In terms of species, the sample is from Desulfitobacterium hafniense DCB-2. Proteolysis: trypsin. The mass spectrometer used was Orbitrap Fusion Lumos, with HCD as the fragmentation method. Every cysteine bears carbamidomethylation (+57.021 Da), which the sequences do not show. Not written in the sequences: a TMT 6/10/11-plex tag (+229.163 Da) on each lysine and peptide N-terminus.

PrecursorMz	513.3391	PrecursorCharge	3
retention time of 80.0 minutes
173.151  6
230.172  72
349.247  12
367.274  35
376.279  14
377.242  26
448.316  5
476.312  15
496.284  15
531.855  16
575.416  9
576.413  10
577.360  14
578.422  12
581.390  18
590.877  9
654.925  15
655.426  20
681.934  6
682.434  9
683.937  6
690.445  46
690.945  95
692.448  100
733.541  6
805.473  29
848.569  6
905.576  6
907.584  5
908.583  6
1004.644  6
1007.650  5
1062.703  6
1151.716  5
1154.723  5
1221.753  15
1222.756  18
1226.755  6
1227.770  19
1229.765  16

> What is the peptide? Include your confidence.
{"FVTIDKK": 0.99}

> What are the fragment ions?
[(230.17, "tag ion"), (349.25, "a1"), (367.27, "y2++"), (376.28, "y1"), (377.24, "b1"), (448.32, "a2"), (476.31, "b2"), (531.86, "y5++"), (577.36, "b3"), (581.39, "y6++"), (690.45, "b4"), (733.54, "y2"), (805.47, "b5"), (848.57, "y3"), (1062.70, "y5")]

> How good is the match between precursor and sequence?
The calculated value is m/z 513.3355, and the resulting error is +6.9 ppm.